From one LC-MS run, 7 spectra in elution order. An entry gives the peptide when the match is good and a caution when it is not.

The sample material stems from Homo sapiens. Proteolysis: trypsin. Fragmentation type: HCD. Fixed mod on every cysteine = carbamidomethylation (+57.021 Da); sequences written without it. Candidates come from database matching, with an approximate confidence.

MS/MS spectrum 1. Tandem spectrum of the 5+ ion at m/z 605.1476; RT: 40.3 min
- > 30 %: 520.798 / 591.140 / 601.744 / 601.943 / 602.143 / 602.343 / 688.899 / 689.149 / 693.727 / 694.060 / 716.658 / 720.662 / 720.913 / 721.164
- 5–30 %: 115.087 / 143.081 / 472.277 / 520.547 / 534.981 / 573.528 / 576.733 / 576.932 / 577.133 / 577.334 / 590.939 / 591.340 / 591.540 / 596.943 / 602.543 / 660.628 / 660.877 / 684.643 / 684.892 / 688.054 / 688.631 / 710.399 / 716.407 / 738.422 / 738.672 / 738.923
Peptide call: AAQLQRKFPHLEFRSIRGNLNTRLR (60%); anything else (40%)
Assigned peaks: [(115.087, "a2"), (143.081, "b2"), (472.277, "b8++"), (520.798, "b9++"), (534.981, "y13+++"), (576.733, "y23^5"), (576.932, "y23^5 isotope"), (577.133, "y23^5 2nd isotope"), (577.334, "y23^5 3rd isotope"), (590.939, "y24^5"), (591.140, "y24^5 isotope"), (591.340, "y24^5 2nd isotope"), (591.540, "y24^5 3rd isotope"), (601.744, "precursor-NH3^5"), (601.943, "precursor-NH3^5 isotope"), (602.143, "precursor-NH3^5 2nd isotope"), (602.343, "precursor-NH3^5 3rd isotope"), (693.727, "b17+++"), (694.060, "b17+++ isotope"), (710.399, "b12++")]

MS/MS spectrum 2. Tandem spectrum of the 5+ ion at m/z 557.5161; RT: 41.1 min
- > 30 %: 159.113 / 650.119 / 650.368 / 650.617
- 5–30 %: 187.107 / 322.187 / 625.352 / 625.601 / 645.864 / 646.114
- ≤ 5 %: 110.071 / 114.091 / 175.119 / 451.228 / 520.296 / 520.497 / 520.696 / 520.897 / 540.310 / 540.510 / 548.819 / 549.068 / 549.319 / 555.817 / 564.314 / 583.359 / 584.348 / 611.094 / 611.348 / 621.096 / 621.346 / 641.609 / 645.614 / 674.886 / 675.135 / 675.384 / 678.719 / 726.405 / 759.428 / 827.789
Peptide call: SVVGTSSLRRAAQLQRKFPHLEFR (60%); anything else (40%)
Assigned peaks: [(110.071, "immonium H"), (159.113, "a2"), (175.119, "y1"), (187.107, "b2"), (322.187, "y2"), (451.228, "y3"), (520.296, "y22^5"), (520.497, "y22^5 isotope"), (520.696, "y22^5 2nd isotope"), (520.897, "y22^5 3rd isotope"), (548.819, "b11-H2O++"), (549.319, "b11-H2O++ isotope"), (564.314, "y4")]

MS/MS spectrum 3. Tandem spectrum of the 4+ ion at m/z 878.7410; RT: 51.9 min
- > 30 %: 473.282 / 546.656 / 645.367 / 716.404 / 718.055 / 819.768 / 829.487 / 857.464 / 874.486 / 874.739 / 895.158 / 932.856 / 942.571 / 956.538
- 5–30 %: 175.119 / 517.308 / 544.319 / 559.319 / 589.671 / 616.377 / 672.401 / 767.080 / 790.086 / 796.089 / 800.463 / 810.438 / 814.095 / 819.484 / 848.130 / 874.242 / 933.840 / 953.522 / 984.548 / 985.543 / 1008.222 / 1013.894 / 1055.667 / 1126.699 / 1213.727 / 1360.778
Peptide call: SIRGNLNTRLRKLDEQQEFSAIILATAGLQR (90%)
Calculated mass: 3510.9383 Da | Precursor mass error: -1.0 ppm | Organism: Homo sapiens
Assigned peaks: [(175.119, "y1"), (473.282, "y4"), (544.319, "y5"), (546.656, "b14+++"), (589.671, "b15+++"), (645.367, "y6"), (716.404, "y7"), (718.055, "b18+++"), (767.080, "b19+++"), (796.089, "b20+++"), (819.484, "b14++"), (819.768, "b21+++"), (829.487, "y8"), (857.464, "b22+++"), (874.242, "precursor-H2O++++"), (874.486, "precursor-NH3++++"), (874.739, "precursor-NH3++++ isotope"), (895.158, "b23+++"), (932.856, "b24+++"), (942.571, "y9"), (956.538, "b25+++"), (1013.894, "b27+++"), (1126.699, "y11"), (1213.727, "y12")]

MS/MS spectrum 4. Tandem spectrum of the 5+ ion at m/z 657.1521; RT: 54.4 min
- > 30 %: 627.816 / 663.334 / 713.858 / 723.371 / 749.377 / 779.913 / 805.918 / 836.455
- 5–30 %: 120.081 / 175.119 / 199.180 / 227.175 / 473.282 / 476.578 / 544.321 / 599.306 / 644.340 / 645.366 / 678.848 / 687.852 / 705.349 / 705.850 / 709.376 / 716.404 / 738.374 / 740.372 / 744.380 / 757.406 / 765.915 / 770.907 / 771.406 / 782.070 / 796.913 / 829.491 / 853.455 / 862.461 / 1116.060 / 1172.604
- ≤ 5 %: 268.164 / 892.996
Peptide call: LRKLDEQQEFSAIILATAGLQRMGWHNR (90%)
Calculated mass: 3280.7251 Da | Precursor mass error: -0.3 ppm | Organism: Homo sapiens
Assigned peaks: [(120.081, "immonium F"), (175.119, "y1"), (199.180, "internal-II-CO"), (227.175, "internal-II"), (599.306, "y9++"), (627.816, "y10++"), (644.340, "b10++"), (663.334, "y11++"), (678.848, "b11-H2O++"), (687.852, "b11++"), (705.349, "y12-NH3++"), (705.850, "y12-NH3++ isotope"), (713.858, "y12++"), (723.371, "b12++"), (740.372, "y13-H2O++"), (749.377, "y13++"), (770.907, "b13-H2O++"), (771.406, "b13-NH3++"), (779.913, "b13++"), (796.913, "y14-H2O++"), (805.918, "y14++"), (836.455, "b14++"), (853.455, "y15-H2O++"), (862.461, "y15++"), (892.996, "b15++")]

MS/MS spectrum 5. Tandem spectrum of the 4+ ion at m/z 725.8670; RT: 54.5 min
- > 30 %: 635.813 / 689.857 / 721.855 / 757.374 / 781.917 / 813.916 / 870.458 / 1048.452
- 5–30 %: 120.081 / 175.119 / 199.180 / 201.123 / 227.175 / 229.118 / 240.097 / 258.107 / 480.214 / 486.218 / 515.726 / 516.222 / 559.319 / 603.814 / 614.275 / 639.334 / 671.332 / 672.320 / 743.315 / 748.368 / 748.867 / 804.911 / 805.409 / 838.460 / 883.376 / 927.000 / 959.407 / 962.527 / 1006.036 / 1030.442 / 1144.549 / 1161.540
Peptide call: LDEQQEFSAIILATAGLQRM[Oxidation]GWHNR (99%)
Calculated mass: 2899.4399 Da | Precursor mass error: -0.3 ppm | Organism: Homo sapiens
Assigned peaks: [(120.081, "immonium F"), (175.119, "y1"), (199.180, "internal-II-CO"), (201.123, "a2"), (227.175, "internal-II"), (229.118, "b2"), (240.097, "internal-EQ-H2O"), (258.107, "internal-EQ"), (486.218, "b4"), (603.814, "y10-CH4SO++"), (614.275, "b5"), (635.813, "y10++"), (639.334, "y11-CH4SO++"), (671.332, "y11++"), (689.857, "y12-CH4SO++"), (721.855, "y12++"), (743.315, "b6"), (748.368, "y13-H2O++"), (748.867, "y13-NH3++"), (757.374, "y13++"), (781.917, "y14-CH4SO++"), (804.911, "y14-H2O++"), (805.409, "y14-NH3++"), (813.916, "y14++"), (838.460, "y15-CH4SO++"), (870.458, "y15++"), (927.000, "y16++"), (959.407, "b8-H2O"), (1006.036, "y18++"), (1030.442, "b9-H2O"), (1048.452, "b9"), (1161.540, "b10")]

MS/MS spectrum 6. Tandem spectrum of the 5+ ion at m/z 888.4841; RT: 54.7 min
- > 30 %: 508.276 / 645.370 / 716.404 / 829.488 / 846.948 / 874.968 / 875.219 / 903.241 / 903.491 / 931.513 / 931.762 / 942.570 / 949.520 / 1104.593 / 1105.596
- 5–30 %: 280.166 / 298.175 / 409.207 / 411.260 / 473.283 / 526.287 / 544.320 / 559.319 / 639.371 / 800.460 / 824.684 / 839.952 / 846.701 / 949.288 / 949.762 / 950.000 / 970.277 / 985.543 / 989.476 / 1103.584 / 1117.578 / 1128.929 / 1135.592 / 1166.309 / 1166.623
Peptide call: FPHLEFRSIRGNLNTRLRKLDEQQEFSAIILATAGLQR (60%); anything else (40%)
Assigned peaks: [(473.283, "y4"), (544.320, "y5"), (645.370, "y6"), (716.404, "y7"), (829.488, "y8"), (942.570, "y9")]

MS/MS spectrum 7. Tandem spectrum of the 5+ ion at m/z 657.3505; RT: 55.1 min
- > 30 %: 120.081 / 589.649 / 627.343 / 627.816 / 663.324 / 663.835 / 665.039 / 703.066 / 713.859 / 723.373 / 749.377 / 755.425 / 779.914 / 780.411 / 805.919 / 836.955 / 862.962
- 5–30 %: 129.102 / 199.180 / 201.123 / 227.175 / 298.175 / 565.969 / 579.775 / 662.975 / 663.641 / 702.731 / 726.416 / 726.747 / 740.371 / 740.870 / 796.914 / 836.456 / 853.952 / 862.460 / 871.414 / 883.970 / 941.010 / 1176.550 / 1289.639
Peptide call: LRKLDEQQEFSAIILATAGLQRMGWHNR picked at isotope +1 (90%)
Calculated mass: 3280.7251 Da | Organism: Homo sapiens
Assigned peaks: [(120.081, "immonium F"), (199.180, "internal-II-CO"), (227.175, "internal-II"), (627.816, "y10++"), (713.859, "y12++"), (723.373, "b12++"), (740.371, "y13-H2O++"), (740.870, "y13-NH3++"), (749.377, "y13++"), (779.914, "b13++"), (780.411, "b13++ isotope"), (796.914, "y14-H2O++"), (805.919, "y14++"), (836.456, "b14++"), (836.955, "b14++ isotope"), (853.952, "y15-NH3++"), (862.460, "y15++"), (862.962, "y15++ isotope")]